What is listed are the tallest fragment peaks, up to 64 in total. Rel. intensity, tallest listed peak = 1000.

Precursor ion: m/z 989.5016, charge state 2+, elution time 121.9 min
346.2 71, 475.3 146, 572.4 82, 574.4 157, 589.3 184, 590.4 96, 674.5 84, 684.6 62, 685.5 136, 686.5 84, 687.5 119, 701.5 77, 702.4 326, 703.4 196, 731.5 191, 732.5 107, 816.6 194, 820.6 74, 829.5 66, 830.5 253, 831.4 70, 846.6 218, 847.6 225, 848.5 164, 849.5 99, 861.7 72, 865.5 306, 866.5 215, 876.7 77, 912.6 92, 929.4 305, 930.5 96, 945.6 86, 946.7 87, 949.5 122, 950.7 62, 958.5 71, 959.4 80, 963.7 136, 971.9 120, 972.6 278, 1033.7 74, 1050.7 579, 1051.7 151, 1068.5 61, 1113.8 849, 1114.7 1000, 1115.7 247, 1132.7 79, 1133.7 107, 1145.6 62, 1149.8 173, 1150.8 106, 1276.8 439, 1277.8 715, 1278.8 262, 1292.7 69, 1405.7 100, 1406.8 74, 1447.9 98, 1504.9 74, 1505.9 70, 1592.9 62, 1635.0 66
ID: no peptide assigned

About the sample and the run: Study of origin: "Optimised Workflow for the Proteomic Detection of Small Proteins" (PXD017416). Taxon: Bacillus subtilis subsp. subtilis str. 168. Recorded for this sample: strain: 168 trp+; material: cells; extract: trypsin digest; method: LTQ Orbitrap Elite, CID. Protein cleavage by trypsin. Tandem mass spectra were obtained by CID. Fragment masses are of low resolution, good to about 0.5 m/z.